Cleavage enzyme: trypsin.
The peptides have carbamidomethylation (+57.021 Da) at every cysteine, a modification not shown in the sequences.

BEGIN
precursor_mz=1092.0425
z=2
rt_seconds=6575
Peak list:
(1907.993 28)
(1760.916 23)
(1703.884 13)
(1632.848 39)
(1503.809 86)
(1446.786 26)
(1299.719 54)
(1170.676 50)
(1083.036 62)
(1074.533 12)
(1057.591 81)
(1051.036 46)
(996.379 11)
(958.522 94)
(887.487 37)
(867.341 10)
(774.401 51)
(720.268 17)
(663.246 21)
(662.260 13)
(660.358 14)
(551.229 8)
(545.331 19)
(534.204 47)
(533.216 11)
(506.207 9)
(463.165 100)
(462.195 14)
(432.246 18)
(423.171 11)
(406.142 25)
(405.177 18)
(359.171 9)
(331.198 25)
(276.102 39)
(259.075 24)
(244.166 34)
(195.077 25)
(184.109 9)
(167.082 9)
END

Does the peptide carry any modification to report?
Yes, it is modified: oxidation on M2.

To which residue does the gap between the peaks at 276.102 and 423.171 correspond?
Gap 147.069: phenylalanine (F), residue mass 147.068.

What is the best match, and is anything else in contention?
QM[+15.9949]FGAEGFEIVAINDLTSPK (99%)

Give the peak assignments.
{"244.166": "y(2)", "331.198": "y(3)", "432.246": "y(4)", "545.331": "y(5)", "660.358": "y(6)", "774.401": "y(7)", "887.487": "y(8)", "958.522": "y(9)", "1057.591": "y(10)", "1170.676": "y(11)", "1299.719": "y(12)", "1446.786": "y(13)", "1503.809": "y(14)", "1632.848": "y(15)", "1703.884": "y(16)", "1760.916": "y(17)", "1907.993": "y(18)", "276.102": "b(2)", "423.171": "b(3)", "551.229": "b(5)", "259.075": "b(2)-NH3", "359.171": "b(3)-CH4SO", "406.142": "b(3)-NH3", "463.165": "b(4)-NH3", "533.216": "b(5)-H2O", "534.204": "b(5)-NH3", "662.260": "b(6)-H2O", "663.246": "b(6)-NH3", "720.268": "b(7)-NH3", "867.341": "b(8)-NH3", "996.379": "b(9)-NH3", "1083.036": "precursor-H2O²⁺", "405.177": "internal FGAE"}

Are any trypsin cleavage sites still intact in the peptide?
Missed cleavages: none.